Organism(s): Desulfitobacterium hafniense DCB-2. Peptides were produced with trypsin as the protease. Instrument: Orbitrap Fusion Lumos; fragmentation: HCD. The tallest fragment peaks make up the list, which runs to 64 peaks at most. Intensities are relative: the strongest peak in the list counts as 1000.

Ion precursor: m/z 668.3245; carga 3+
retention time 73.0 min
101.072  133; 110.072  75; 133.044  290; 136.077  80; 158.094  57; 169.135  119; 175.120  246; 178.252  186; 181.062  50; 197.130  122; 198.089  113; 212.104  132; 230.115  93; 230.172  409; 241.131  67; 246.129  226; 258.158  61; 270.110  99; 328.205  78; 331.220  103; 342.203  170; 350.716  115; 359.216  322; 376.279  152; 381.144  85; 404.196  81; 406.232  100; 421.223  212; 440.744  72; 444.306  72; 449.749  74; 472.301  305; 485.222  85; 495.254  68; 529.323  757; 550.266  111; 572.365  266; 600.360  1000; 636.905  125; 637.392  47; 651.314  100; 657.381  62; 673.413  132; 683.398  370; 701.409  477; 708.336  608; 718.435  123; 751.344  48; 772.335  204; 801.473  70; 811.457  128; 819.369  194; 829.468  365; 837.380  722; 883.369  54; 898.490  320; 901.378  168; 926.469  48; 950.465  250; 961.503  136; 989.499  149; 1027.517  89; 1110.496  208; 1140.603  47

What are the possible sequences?
(+229.16)-ELGATQC(+57.02)IEGTEYM(+15.99)R
Estimated probability: 99%

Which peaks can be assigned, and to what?
b(4)	600.360
b(3)	529.323
y(7)-CH4SO	837.380
y(6)-CH4SO	708.336
b(5)	701.409
intact tag	230.172
b(5)-H2O	683.398
b(6)	829.468
b(1)	359.216
b(2)	472.301
immonium C(cam)	133.044
a(4)	572.365
y(8)-CH4SO	950.465
y(1)	175.120
y(3)-CH4SO	421.223
y(9)-CH4SO	1110.496
y(6)	772.335
y(7)	901.378
b(7)	989.499
a(7)	961.503
immonium Q	101.072
internal TQ-H2O	212.104
a(5)	673.413
b(6)-H2O	811.457
y(4)-CH4SO	550.266
a(1)	331.220
y(5)-CH4SO	651.314
internal TQ	230.115
y(3)	485.222
immonium Y	136.077
a(2)	444.306
a(6)	801.473
y(2)-CH4SO	258.158
y(1)-NH3	158.094
y(7)-H2O	883.369

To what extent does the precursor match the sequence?
Referenced to the computed m/z of 668.3186, the error is +8.9 ppm.

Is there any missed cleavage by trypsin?
It has none.